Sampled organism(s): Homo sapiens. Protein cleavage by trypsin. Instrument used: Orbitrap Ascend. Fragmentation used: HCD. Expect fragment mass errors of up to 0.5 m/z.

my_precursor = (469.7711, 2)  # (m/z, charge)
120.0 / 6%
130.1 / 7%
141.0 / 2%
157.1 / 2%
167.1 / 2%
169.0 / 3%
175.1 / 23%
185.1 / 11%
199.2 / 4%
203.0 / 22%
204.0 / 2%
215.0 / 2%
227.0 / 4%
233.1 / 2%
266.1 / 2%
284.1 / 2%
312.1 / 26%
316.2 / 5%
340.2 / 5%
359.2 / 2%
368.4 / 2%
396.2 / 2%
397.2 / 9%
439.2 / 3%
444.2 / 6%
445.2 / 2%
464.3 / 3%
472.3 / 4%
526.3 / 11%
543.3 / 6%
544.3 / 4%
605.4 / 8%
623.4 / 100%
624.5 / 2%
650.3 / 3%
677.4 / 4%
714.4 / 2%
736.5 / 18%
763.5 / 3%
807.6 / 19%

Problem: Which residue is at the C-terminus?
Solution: Arginine, R.

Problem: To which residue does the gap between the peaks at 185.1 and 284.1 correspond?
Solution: The gap comes to 99.0. The residue that fits is valine (V), residue mass 99.1.

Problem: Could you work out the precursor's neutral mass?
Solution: By the relation M = (m/z − 1.00728) × 2, M is 937.528 Da.

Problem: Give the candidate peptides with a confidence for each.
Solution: {"MALPELVR[Label:13C(6)15N(4)]": "99%"}

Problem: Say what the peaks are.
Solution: y1 at 185.1 | y2 at 284.1 | y3 at 397.2 | y4 at 526.3 | y5 at 623.4 | y5²⁺ at 312.1 | y6 at 736.5 | y7 at 807.6 | b2 at 203.0 | b3 at 316.2 | y1-H2O at 167.1 | y2-H2O at 266.1 | y5-H2O at 605.4 | a2 at 175.1 | y5 13C at 624.5

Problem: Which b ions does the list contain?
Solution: b2 and b3.